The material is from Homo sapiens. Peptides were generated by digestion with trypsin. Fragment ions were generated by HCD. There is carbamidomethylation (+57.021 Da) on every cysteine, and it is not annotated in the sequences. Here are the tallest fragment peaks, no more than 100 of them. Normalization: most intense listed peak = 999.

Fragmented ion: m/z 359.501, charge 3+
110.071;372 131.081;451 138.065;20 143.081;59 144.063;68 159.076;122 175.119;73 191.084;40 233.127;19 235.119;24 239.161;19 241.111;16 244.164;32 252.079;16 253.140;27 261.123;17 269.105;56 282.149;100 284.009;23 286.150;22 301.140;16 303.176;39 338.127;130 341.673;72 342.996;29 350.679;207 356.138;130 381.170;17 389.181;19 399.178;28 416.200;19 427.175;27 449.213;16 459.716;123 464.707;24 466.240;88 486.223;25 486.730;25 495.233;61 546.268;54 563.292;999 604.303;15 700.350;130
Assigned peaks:
- 110.07: immonium H
- 131.08: a2
- 159.08: b2
- 175.12: y1
- 233.13: int(PY-CO)
- 235.12: int(HP)
- 241.11: int(MH-CO)
- 261.12: int(PY)
- 269.11: int(MH)
- 282.15: y4++
- 286.15: y2-NH3
- 303.18: y2
- 338.13: int(SMH-H2O)
- 350.68: y5++
- 356.14: int(SMH)
- 389.18: int(PYQ)
- 416.20: y6++
- 427.18: int(ASMH)
- 449.21: y3-NH3
- 459.72: y7++
- 466.24: y3
- 486.22: y8-H2O++
- 495.23: y8++
- 546.27: y4-NH3
- 563.29: y4
- 700.35: y5
Candidates:
- SASMHPYQR [almost certain, 99%]
PTMs: none
Formula: C45H69N15O14S
From protein: Mediator of RNA polymerase II transcription subunit 8 (MED8, Q96G25)
Precursor neutral mass: 1075.481 Da